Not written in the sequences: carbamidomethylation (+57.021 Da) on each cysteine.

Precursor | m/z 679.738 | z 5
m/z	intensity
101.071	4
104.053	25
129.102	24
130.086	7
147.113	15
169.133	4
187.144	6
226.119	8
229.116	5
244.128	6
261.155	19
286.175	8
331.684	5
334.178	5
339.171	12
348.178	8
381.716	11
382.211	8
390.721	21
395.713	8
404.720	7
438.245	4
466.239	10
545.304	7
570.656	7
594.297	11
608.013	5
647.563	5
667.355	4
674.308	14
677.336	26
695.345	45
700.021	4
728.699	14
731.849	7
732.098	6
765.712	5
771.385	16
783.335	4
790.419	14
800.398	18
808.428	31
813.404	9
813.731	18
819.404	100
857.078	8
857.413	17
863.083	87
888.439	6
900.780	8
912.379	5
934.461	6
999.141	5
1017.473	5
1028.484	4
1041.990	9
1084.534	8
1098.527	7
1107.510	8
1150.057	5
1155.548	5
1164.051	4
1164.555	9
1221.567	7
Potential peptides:
1. AGSHIQTLMGSQSLQHRSREQQPYEGNINK, probability 0.90
Mods: none | Formula: C141H228N48O48S | Theoretical neutral mass: 3393.6596 Da | Intensity explained: 67% | Bond coverage: 12 of 29 | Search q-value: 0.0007 | Taxon: Homo sapiens | Stretches of unproven order: A1-I5, S13-Q22, P23-E25, G26-I28
Explained peaks:
y21+++: 819.404
y22+++: 863.083
b7: 695.345
b8: 808.428
b7-H2O: 677.336
immonium M: 104.053
y1-H2O: 129.102
y2: 261.155
y20+++: 800.398
y19+++: 771.385
y1: 147.113
b8-H2O: 790.419
y18+++: 728.699
b7-H2O++: 339.171
b6: 594.297
b5: 466.239
int QP: 226.119
b7++: 348.178
b8-H2O++: 395.713
y23+++: 900.780
y1-NH3: 130.086
b8++: 404.720
y5: 545.304
y8: 934.461
y2-NH3: 244.128
a2: 101.071
a7: 667.355
a5: 438.245

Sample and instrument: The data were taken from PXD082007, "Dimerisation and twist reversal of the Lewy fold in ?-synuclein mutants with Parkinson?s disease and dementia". The sample was obtained from Homo sapiens. Sample conditions: material: brain; extract: sarkosyl-insoluble fraction; method: label-free LC-MS/MS, Q Exactive Plus. Enzyme used for proteolysis: trypsin. Fragmentation method: HCD.